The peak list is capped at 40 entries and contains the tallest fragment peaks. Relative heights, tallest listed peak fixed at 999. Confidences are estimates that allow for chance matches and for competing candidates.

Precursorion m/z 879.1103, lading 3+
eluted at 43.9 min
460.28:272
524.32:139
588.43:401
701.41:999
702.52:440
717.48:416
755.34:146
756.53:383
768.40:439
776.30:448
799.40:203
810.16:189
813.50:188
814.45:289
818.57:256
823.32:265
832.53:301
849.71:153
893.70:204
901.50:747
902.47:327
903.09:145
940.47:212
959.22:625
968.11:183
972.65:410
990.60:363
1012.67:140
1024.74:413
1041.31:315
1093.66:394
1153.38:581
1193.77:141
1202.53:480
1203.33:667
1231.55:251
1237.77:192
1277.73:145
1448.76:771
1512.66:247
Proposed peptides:
- GPGQQTSVDFLM(ox)TGDLASIIQEVGR [90%]
Mods: oxidation on M12; Elemental formula: C112H183N31O40S; Error: +5.0 ppm; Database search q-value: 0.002; From protein: Penicillin-binding protein activator LpoB (MXAN_5684, Q1D0K1); Protein positions: 139-163; Measured neutral mass: 2634.309 Da; Order not fixed by the main ion series: G1-S7, D9-F10, L11-M12, T13-D15
Ions assigned:
460.28 → y4
588.43 → y5
701.41 → y6
814.45 → y7
901.50 → y8
972.65 → y9
810.16 → y15 2+
990.60 → y18 2+
755.34 → b8
1277.73 → b12
776.30 → b15 2+
832.53 → b16 2+
968.11 → b19 2+
1024.74 → b20 2+
1153.38 → b22 2+
1202.53 → b23 2+
1231.55 → b24 2+
823.32 → b16-H2O 2+
959.22 → b19-H2O 2+
1193.77 → b23-H2O 2+
702.52 → y6 13C
902.47 → y8 13C

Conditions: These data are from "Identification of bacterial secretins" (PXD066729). The sample: organism: Oscillatoria lutea; material: cell envelope. The digest was prepared with trypsin. Acquisition details: instrument LTQ Orbitrap Elite, fragmentation CID. Fragment masses are of low resolution, good to about 0.5 m/z.